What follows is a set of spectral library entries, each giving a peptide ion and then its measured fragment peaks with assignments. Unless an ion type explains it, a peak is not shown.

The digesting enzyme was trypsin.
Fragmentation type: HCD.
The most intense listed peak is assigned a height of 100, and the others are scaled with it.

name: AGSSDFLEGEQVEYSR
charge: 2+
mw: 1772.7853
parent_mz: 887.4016
mz: [101.071,120.081,129.066,136.076,175.119,198.087,216.099,262.152,272.088,285.119,290.099,347.121,350.135,400.146,418.156,425.215,537.230,547.215,554.257,565.227,653.325,781.384,910.426,950.426,967.448,1078.483,1096.491,1209.576,1356.644,1471.673,1558.699]
intensity: [5,12,6,10,12,4,9,9,5,6,8,6,8,10,10,18,6,5,19,8,12,20,13,5,100,13,94,65,29,16,4]
assignment: ["a2+","Imm-F","b2+","Imm-Y","y1+","b3-H2O+","b3+","y2+","SSD-H2O internal","b4-H2O+","SSD internal","GSSD internal","SDF internal","b5-H2O+","b5+","y3+","y4-NH3+","b6-H2O+","y4+","b6+","y5+","y6+","y7+","y8-NH3+","y8+","y9-H2O+","y9+","y10+","y11+","y12+","y13+"]
Estimated confidence: firm

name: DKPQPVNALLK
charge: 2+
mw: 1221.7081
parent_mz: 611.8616
mz: [129.102,130.086,147.113,226.119,227.104,244.130,260.197,311.171,373.281,377.745,382.209,422.240,481.788,490.301,495.292,554.348,558.362,607.320,608.377,657.432,754.483,779.407,850.441,865.517,882.542,963.528,979.595]
intensity: [61,10,17,70,3,8,10,6,4,3,16,4,5,21,15,3,9,8,8,3,100,3,8,11,6,6,41]
assignment: ["y1-H2O+","y1-NH3+","y1+","b2-H2O+","b2-NH3+","b2+","y2+","PVN internal","y3+","y7++","PVNA internal","PQPV internal","y9-NH3++","y9++","PVNAL internal","y10++","y5+","PQPVNA internal","PVNALL internal","y6+","y7+","b7+","b8+","y8-NH3+","y8+","b9+","y9+"]
Estimated confidence: firm

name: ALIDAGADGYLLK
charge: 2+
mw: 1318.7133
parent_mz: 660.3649
mz: [129.102,130.086,136.076,147.113,157.134,185.129,373.280,593.368,836.450,907.489,1022.516,1135.596]
intensity: [56,22,46,55,100,58,18,26,45,42,67,26]
assignment: ["y1-H2O+","y1-NH3+","Imm-Y","y1+","a2+","b2+","y3+","y5+","y8+","y9+","y10+","y11+"]
Estimated confidence: firm

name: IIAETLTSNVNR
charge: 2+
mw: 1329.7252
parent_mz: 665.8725
mz: [157.134,173.092,175.119,185.129,187.144,199.181,201.087,215.139,227.176,272.136,284.124,289.162,298.213,302.135,314.172,415.219,443.741,502.277,510.293,589.306,690.354,803.438,886.475,904.484,1015.513,1033.529,1086.550,1087.537,1104.565,1217.649]
intensity: [4,3,8,7,4,74,8,3,31,3,4,3,10,6,4,4,4,4,3,16,42,25,3,43,4,31,8,3,100,8]
assignment: ["IA-CO internal","AE-CO internal","y1+","IA internal","TL-CO internal","a2+","AE internal","TL internal","b2+","y2-NH3+","AET-H2O internal","y2+","b3+","AET internal","IAE internal","IAET internal","y8-H2O++","y4+","b5-H2O+","y5+","y6+","y7+","y8-H2O+","y8+","y9-H2O+","y9+","y10-H2O+","y10-NH3+","y10+","y11+"]
Estimated confidence: firm